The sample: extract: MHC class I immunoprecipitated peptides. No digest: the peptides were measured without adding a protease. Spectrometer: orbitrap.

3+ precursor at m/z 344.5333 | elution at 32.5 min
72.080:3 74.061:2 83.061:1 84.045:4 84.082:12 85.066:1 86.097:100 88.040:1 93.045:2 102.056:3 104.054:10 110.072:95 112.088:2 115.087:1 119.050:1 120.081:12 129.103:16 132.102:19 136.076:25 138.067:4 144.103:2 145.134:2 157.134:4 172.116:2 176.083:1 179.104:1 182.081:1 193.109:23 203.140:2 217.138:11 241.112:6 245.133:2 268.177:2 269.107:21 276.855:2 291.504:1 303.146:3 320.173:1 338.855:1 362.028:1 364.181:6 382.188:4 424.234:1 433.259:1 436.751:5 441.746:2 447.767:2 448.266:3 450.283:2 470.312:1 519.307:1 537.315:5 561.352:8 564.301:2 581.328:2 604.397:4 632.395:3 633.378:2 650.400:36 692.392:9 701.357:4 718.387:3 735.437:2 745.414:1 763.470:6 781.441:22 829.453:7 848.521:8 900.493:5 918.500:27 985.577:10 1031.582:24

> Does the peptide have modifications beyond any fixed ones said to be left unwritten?
None.

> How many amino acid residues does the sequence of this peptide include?
8 residues.

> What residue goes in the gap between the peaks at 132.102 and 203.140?
Spacing 71.038 -> alanine (A), residue mass 71.037.

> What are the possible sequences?
HMIYRKAL - near certain

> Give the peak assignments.
132.102	y1
203.140	y2
650.400	y5
447.767	y7++
269.107	b2
382.188	b3
701.357	b5
829.453	b6
900.493	b7
470.312	y4-NH3
633.378	y5-NH3
364.181	b3-H2O
441.746	b7-H2O++
241.112	a2
338.855	parent-NH3+++
1031.582	parent
217.138	MI-CO internal
245.133	MI internal
320.173	YR internal
433.259	IYR internal
448.266	YRK internal
519.307	YRKA internal
561.352	IYRK internal
564.301	MIYR internal
84.082	Imm-K-NH3
86.097	Imm-L/I
104.054	Imm-M
110.072	Imm-H
112.088	Imm-R-NH3
136.076	Imm-Y

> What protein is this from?
ATP-binding cassette sub-family C member 4 (ABCC4, O15439), residues 172 to 179.